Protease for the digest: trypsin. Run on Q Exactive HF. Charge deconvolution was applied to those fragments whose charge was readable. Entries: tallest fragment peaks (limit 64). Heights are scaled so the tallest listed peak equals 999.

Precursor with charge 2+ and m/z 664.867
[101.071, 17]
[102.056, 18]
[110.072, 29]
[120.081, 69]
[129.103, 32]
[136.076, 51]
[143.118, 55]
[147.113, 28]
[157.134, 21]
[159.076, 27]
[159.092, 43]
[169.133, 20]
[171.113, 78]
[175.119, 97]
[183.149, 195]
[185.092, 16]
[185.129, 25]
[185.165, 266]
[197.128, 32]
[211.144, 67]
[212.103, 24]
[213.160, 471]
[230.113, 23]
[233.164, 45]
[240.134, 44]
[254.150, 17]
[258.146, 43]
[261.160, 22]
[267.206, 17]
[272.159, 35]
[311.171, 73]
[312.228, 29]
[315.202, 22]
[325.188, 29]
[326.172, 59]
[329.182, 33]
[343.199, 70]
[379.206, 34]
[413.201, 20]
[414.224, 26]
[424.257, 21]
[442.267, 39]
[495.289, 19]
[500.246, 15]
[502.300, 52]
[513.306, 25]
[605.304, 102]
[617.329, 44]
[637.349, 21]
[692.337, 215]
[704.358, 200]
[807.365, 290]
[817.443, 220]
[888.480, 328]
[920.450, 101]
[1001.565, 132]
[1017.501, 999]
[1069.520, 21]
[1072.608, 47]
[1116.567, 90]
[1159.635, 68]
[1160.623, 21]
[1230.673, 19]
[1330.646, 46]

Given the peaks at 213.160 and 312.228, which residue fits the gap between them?
Delta = 99.068; match: valine (V) (residue mass 99.068).

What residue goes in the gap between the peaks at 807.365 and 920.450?
Gap 113.085: leucine or isoleucine (L/I), residue mass 113.084.

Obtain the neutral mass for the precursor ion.
1327.719 Da, the result of (m/z minus 1.00728) times 2.

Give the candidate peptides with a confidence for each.
  VLVPIDSPEFGR, probability 0.99

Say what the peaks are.
m/z 175.119: y1
m/z 379.206: y3
m/z 605.304: y5
m/z 692.337: y6
m/z 807.365: y7
m/z 920.450: y8
m/z 1017.501: y9
m/z 1116.567: y10
m/z 213.160: b2
m/z 312.228: b3
m/z 500.246: y9-H2O++
m/z 185.165: a2
m/z 169.133: int. VP-CO
m/z 183.149: int. PI-CO
m/z 185.092: int. SP
m/z 197.128: int. VP
m/z 211.144: int. PI
m/z 326.172: int. PID
m/z 413.201: int. PIDS
m/z 102.056: immonium E
m/z 120.081: immonium F